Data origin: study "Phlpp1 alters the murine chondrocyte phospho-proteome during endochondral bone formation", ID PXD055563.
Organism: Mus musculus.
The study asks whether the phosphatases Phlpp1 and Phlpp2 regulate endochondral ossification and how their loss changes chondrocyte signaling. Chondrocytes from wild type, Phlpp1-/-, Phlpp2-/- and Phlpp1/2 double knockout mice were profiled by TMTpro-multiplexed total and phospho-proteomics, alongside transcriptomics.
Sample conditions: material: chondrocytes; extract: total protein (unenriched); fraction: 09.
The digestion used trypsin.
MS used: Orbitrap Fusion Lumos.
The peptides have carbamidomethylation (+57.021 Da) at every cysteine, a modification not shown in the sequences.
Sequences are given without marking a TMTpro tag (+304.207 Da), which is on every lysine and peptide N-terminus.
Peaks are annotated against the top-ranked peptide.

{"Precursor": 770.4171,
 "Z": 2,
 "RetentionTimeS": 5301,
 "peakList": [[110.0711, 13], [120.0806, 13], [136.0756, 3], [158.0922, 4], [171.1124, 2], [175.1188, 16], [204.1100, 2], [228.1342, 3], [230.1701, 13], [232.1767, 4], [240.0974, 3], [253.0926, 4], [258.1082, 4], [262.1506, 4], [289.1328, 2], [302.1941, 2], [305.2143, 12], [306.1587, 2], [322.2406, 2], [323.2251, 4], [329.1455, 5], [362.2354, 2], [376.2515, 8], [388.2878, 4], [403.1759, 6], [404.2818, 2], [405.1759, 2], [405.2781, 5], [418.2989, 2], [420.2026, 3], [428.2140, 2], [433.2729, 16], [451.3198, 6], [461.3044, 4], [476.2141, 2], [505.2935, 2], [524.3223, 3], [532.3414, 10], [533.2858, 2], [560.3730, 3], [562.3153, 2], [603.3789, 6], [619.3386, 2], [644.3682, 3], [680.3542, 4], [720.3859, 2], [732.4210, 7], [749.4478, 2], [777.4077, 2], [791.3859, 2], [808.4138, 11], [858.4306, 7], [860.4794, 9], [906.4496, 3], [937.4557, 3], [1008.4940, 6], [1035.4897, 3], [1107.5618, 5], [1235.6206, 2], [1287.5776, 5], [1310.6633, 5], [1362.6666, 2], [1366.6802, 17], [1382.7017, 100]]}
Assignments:
175.1188 → y1 +R
306.1587 → y2 +M
420.2026 → y3 +N
533.2858 → y4 +L
680.3542 → y5 +F
808.4138 → y6 +Q
937.4557 → y7 +E
1008.4940 → y8 +A
1107.5618 → y9 +V
433.2729 → b1 +Q
532.3414 → b2 +V
603.3789 → b3 +A
732.4210 → b4 +E
860.4794 → b5 +Q
158.0922 → y1-NH3
289.1328 → y2-NH3
403.1759 → y3-NH3
791.3859 → y6-NH3
405.2781 → a1
329.1455 → int. AEQ
405.1759 → int. EQF
428.2140 → int. VAEQ
476.2141 → int. AEQF
120.0806 → F immonium
305.2143 → whole tag
Call: QVAEQFLNMR (confidence 99%)
PTMs: only the fixed ones
Protein match: Cytochrome b-c1 complex subunit 2, mitochondrial (Uqcrc2, Q9DB77)
Protein positions: 232-241
Measured neutral mass: 1538.820 Da